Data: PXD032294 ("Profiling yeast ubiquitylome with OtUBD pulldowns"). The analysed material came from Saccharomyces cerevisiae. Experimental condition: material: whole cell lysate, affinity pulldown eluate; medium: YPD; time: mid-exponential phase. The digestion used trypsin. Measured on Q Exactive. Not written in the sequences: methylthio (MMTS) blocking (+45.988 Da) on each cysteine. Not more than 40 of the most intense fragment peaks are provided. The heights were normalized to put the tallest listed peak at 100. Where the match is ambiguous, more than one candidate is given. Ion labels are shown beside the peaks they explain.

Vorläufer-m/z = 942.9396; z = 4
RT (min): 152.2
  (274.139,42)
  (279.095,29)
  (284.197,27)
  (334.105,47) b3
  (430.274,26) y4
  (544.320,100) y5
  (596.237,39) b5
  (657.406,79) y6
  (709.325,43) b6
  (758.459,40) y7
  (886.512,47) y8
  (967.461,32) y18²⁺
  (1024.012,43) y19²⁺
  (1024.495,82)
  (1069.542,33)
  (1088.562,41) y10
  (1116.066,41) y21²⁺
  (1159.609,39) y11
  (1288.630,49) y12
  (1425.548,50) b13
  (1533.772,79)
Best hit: AM(ox)DYVLDDNADEGLALLDESDAKEASDQTINALAR
Certainty: probable, 90%
Mods: oxidation on M2 | Molecular formula: C156H250N42O64S | Calculated monoisotopic mass: 3767.7320 Da | Precursor error: -0.7 ppm | Share of listed intensity explained: 71% | Taxon: Saccharomyces cerevisiae | Neutral mass: 3767.729 Da